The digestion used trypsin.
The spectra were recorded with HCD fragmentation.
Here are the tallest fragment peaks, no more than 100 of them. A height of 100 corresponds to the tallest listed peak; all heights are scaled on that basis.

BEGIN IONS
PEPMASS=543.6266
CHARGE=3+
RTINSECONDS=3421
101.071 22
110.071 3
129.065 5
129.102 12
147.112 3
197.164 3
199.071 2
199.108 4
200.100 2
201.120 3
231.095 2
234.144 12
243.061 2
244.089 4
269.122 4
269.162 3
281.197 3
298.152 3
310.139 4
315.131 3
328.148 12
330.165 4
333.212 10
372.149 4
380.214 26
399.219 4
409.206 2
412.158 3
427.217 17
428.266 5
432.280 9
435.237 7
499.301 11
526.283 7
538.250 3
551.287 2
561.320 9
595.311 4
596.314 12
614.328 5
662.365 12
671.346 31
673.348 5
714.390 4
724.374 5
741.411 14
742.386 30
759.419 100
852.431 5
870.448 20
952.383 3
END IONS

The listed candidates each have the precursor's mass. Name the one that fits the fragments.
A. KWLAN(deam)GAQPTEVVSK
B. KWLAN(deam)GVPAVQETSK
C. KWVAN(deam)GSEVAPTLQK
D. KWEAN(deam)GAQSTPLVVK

A, which is KWLAN(deam)GAQPTEVVSK. Matched b and y fragment ions: 14 for A, 6 for B, 1 for C and 1 for D.

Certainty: confident
Peak labels:
| m/z | ion |
|---|---|
| 759.419 | y7+ |
| 671.346 | b6+ |
| 742.386 | b7+ |
| 380.214 | y7++ |
| 101.071 | imm. Q |
| 870.448 | b8+ |
| 427.217 | b8-NH3++ |
| 741.411 | y7-H2O+ |
| 129.102 | y1-H2O+ |
| 662.365 | y6+ |
| 234.144 | y2+ |
| 596.314 | b5-H2O+ |
| 328.148 | internal PTE |
| 499.301 | b4+ |
| 333.212 | y3+ |
| 432.280 | y4+ |
| 561.320 | y5+ |
| 526.283 | internal PTEVV |
| 435.237 | y8-H2O++ |
| 129.065 | internal GA |
| 428.266 | b3+ |
| 614.328 | b5+ |
| 852.431 | b8-H2O+ |
| 724.374 | b7-H2O+ |
| 310.139 | internal PTE-H2O |
| 199.108 | internal PT |
| 714.390 | a7+ |
| 330.165 | internal TEV |
| 372.149 | internal N(deam)GAQ |
| 298.152 | b2-NH3+ |
| 315.131 | internal AN(deam)GA |
| 147.112 | y1+ |
| 231.095 | internal TE |
| 200.100 | internal AQ |